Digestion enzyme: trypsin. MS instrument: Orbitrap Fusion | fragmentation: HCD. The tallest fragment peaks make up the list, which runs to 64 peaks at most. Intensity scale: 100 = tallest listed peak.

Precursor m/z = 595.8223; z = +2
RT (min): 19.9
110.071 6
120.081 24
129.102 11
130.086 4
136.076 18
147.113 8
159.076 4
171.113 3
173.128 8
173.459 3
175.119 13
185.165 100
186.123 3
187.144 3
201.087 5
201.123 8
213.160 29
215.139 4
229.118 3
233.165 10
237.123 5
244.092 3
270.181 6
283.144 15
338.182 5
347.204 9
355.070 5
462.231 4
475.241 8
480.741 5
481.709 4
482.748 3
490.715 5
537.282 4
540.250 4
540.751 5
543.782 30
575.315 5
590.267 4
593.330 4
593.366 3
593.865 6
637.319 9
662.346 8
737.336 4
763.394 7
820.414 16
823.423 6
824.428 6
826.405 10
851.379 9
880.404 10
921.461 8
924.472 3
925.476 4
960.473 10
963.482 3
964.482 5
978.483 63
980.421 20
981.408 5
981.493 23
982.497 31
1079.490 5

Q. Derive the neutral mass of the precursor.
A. M = (m/z − 1.00728) × 2 = 1189.630 Da.

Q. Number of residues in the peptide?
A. Number of residues: 12.

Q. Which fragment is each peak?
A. 175.119 -> y1+ +R, 347.204 -> y3+ +TA, 462.231 -> y4+ +D, 575.315 -> y5+ +L, 662.346 -> y6+ +S, 763.394 -> y7+ +T, 820.414 -> y8+ +G, 921.461 -> y9+ +T, 978.483 -> y10+ +G, 213.160 -> b2+ +VI, 270.181 -> b3+ +G, 960.473 -> y10-H2O+, 480.741 -> y10-H2O++, 537.282 -> y11-H2O++, 185.165 -> a2+, 159.076 -> internal GT, 171.113 -> internal IG, 173.128 -> internal SL-CO, 201.123 -> internal SL, 229.118 -> internal LD

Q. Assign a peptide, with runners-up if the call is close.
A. VIGTGTSLDTAR
P(correct): 99%
Lower-ranked matches: n/a